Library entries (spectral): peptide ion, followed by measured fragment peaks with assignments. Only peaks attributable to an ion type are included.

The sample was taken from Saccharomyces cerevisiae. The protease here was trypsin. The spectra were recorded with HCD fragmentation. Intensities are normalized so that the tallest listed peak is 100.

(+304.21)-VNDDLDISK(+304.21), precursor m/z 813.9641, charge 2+
305.214 25 cleaved tag
376.288 18 a1
404.283 39 b1
451.320 32 y1
518.326 9 b2
538.352 49 y2
633.353 27 b3
651.436 45 y3
748.379 49 b4
766.462 21 y4
804.958 6 prec-H2O 2+
805.451 7 prec-NH3 2+
861.463 18 b5
879.546 28 y5
976.489 100 b6
994.573 23 y6
1089.573 34 b7
1109.599 10 y7
1158.596 6 b8-H2O
1176.607 14 b8
1223.642 26 y8
Match probability: 99%

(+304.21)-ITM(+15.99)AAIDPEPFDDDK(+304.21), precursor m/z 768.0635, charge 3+
120.081 25 Imm-F
199.107 37 PE-CO internal
213.086 22 DP internal
217.133 62 PF-CO internal
227.102 72 PE internal
245.128 27 PF internal
305.214 35 cleaved tag
360.155 28 PFD internal
418.298 70 b1
451.320 97 y1
475.182 17 PFDD internal
501.336 22 b2-H2O
519.347 38 b2
520.765 86 y6 2+
566.347 54 y2
666.381 52 b3
673.420 23 b4-CH4SO
681.374 52 y3
737.418 55 b4
744.457 40 b5-CH4SO
796.400 100 y4
808.455 90 b5
857.540 22 b6-CH4SO
921.539 32 b6
943.468 46 y5
972.567 62 b7-CH4SO
1036.566 61 b7
1040.520 96 y6
1266.619 19 y8
1267.619 19 y8 13C
Match probability: 99%

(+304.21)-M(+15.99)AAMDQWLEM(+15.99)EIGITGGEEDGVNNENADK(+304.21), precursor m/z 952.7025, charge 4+
159.091 23 Imm-W
244.092 16 DQ internal
305.214 24 cleaved tag
358.135 14 NNE internal
451.320 89 y1
566.347 100 y2
594.324 17 b3
637.384 62 y3
725.364 23 b4
734.399 14 y4-NH3
751.426 86 y4
840.389 29 b5
880.468 28 y5
904.448 15 b6-CH4SO
968.449 45 b6
994.511 29 y6
1090.531 16 b7-CH4SO
1091.529 22 y7-NH3
1108.553 34 y7
1154.528 21 b7
1267.613 26 b8
1396.657 15 b9
Match probability: 85%
Next best: (+304.21)-MAAM(+15.99)DQWLEM(+15.99)EIGITGGEEDGVNNENADK(+304.21) [5%]

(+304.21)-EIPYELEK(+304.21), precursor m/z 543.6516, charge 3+
136.076 2 Imm-Y
215.139 8 EL-CO internal
226.163 1 y1 2+
233.128 9 PY-CO internal
243.134 3 EL internal
261.123 8 PY internal
281.680 5 y2-H2O 2+
293.113 2 YE internal
305.214 5 cleaved tag
390.166 11 PYE internal
406.262 3 a1
434.257 39 b1
451.320 43 y1
519.346 9 a2
547.341 100 b2
562.352 9 y2-H2O
580.363 42 y2
644.394 3 b3
693.446 20 y3
779.462 7 a4
804.478 4 y4-H2O
807.457 23 b4
822.489 7 y4
908.504 4 a5
936.499 27 b5
985.551 2 y5
Match probability: 99%

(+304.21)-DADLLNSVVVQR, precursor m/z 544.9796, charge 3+
175.119 12 y1
184.071 4 NS-H2O internal
202.082 4 NS internal
228.134 5 LN internal
283.140 2 NSV-H2O internal
286.151 8 y2-NH3
301.151 3 NSV internal
303.177 6 y2
385.219 5 y3-NH3
400.219 3 NSVV internal
402.246 15 y3
420.242 6 b1
484.288 2 y4-NH3
491.279 6 b2
501.314 49 y4
600.382 18 y5
606.306 100 b3
687.414 26 y6
691.395 8 a4
719.390 87 b4
783.447 7 y7-H2O
784.431 13 y7-NH3
801.457 46 y7
804.479 3 a5
832.474 19 b5
897.515 4 y8-NH3
914.540 5 y8
946.516 3 b6
1015.538 5 b7-H2O
Match probability: 99%